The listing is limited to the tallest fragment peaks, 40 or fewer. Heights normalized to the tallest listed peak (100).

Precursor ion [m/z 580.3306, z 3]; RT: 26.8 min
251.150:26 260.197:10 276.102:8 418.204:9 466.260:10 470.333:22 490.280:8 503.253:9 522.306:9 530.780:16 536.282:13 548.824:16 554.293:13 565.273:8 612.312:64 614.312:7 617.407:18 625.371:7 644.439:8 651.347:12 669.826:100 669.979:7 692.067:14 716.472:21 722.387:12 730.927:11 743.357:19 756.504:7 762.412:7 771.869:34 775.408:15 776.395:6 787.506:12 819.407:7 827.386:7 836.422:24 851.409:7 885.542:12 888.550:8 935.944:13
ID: LHTTTPAETAVFPIIK
Chance of being right: 0.99
Modified residues: none; Chemical formula: C81H131N19O23; Calculated mass: 1737.9665 Da; Mass error: +2.0 ppm; Bond coverage: 10 of 15; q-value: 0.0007; Measured neutral mass: 1737.970 Da; Order not fixed by the main ion series: L1-H2, P13-I14, I15-K16
Peak identities:
260.197  y2
470.333  y4
617.407  y5
716.472  y6
787.506  y7
888.550  y8
251.150  b2
554.293  b5
651.347  b6
722.387  b7
536.282  b5-H2O
503.253  b10-H2O 2+

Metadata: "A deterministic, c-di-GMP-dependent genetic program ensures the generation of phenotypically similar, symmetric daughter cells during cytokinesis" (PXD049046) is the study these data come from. Species sampled: Myxococcus xanthus. Recorded for this sample: material: cells; treatment: biotin 100 µM and cephalexin 35 µg/ml; time: 4 h; medium: 1% CTT liquid medium; extract: streptavidin enrichment of biotinylated proteins, on-bead tryptic digest. Proteolytic enzyme: trypsin. The instrument in this experiment was Orbitrap Exploris 480; ions were fragmented by HCD.